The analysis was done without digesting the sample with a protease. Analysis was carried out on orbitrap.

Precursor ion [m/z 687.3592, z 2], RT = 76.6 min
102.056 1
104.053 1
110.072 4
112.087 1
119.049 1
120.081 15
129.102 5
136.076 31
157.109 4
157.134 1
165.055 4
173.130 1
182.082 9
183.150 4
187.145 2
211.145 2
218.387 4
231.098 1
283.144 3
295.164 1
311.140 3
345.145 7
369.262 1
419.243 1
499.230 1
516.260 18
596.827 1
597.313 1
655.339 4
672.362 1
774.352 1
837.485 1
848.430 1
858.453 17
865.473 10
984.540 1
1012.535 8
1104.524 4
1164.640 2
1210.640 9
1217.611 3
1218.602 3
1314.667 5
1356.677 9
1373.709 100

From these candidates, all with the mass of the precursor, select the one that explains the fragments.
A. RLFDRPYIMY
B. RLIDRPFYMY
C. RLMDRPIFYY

Choice C, RLMDRPIFYY. In terms of matched b and y ions, the counts are 4 for A, 4 for B and 8 for C.

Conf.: 99%
Interpreted peaks:
* 182.082 = y1
* 345.145 = y2
* 858.453 = y6
* 1104.524 = y8
* 1217.611 = y9
* 516.260 = b4
* 672.362 = b5
* 596.827 = b9²⁺
* 499.230 = b4-NH3
* 655.339 = b5-NH3
* 865.473 = b7-NH3
* 1012.535 = b8-NH3
* 1373.709 = precursor
* 183.150 = int(PI-CO)
* 211.145 = int(PI)
* 283.144 = int(FY-CO)
* 311.140 = int(FY)
* 104.053 = immonium M
* 112.087 = immonium R-NH3
* 120.081 = immonium F
* 136.076 = immonium Y